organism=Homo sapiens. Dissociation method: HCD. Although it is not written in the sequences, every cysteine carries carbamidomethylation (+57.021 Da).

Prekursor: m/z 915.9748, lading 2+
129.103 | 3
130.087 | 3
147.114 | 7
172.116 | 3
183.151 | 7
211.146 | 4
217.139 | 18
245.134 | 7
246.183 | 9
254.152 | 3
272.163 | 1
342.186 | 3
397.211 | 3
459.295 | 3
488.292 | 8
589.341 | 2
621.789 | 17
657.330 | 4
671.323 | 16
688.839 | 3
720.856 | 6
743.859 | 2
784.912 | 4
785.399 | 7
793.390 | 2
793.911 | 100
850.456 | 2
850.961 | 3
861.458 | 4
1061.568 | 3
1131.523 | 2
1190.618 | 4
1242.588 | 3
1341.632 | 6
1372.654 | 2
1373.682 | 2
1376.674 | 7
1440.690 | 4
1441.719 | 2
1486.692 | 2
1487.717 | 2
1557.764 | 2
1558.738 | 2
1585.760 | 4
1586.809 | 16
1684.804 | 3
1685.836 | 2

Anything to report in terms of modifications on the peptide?
No reportable modification.

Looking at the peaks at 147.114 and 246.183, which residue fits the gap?
The separation is 99.069, consistent with valine (V) at residue mass 99.068.

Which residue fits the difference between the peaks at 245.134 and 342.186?
For a gap of 97.052, the match is proline (P), with residue mass 97.053.

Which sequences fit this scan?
{"MIPIGEESTREENVVK": "very high, 99%"}

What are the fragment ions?
129.103 → y1-H2O
130.087 → y1-NH3
147.114 → y1
183.151 → int. IP-CO
211.146 → int. IP
217.139 → a2
245.134 → b2
246.183 → y2
342.186 → b3
397.211 → int. PIGE
459.295 → y4
688.839 → y12++
743.859 → b13++
784.912 → y14-H2O++
785.399 → y14-NH3++
793.390 → b14++
793.911 → y14++
850.456 → y15++
850.961 → y15++ isotope
1061.568 → y9
1190.618 → y10
1372.654 → b12
1376.674 → y12
1486.692 → b13
1557.764 → a14
1585.760 → b14
1586.809 → y14
1684.804 → b15

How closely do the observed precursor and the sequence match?
The theoretical value, m/z 915.9669, yields a relative error of +8.6 ppm.